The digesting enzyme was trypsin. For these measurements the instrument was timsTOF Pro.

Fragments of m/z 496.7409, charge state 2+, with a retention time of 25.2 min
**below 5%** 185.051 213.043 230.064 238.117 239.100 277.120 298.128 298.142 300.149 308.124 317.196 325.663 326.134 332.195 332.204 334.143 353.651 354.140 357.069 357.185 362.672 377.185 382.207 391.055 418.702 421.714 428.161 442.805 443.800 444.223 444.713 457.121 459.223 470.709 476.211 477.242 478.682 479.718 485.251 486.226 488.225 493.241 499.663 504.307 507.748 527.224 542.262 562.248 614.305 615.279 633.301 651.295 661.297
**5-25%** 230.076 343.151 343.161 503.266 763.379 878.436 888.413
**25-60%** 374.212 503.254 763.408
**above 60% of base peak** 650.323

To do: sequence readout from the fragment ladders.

Precursor m/z = 496.7409, charge = 2+, neutral mass = 991.467 Da.

y ladder from the C-terminus, baseline water + proton = 19.018:
y(n) 317.196: +298.178 = a stretch of undetermined residues
y(n) 374.212: +57.016 = G
y(n) 503.254: +129.042 = a gap consistent with E
y(n) 650.323: +147.069 = F
y(n) 763.408: +113.085 = L/I
y(n) 878.436: +115.028 = D
The gap from the last y ion to the whole peptide (MH+) is 114.04, which corresponds to N

b ladder (N-terminus first), start = proton (1.007):
b2 230.076: +229.069 = a mass that would fit D + N
b3 343.161: +113.085 = L/I

That gives NDLF[129.042]G[298.178]; these steps do not settle the rest. Mass does not tell L from I, so L stands for either.

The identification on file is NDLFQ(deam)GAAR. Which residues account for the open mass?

129.042 = Q(deam) (calculated 129.043)
298.178 = AAR (calculated 298.175)
Peptide mass: 991.472 Da (calculated).

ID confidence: 0.99
Labelled peaks: y3 +AAR at 317.196, y4 +G at 374.212, y5 +Q(deam) at 503.254, y6 +F at 650.323, y6^2 at 325.663, y7 +L at 763.408, y7^2 at 382.207, y8 +D at 878.436, b2 +ND at 230.076, b3 +L at 343.161, y4-NH3 at 357.185, y5-NH3 at 486.226, y6-NH3 at 633.301, b3-NH3 at 326.134, prec-NH3^2 at 488.225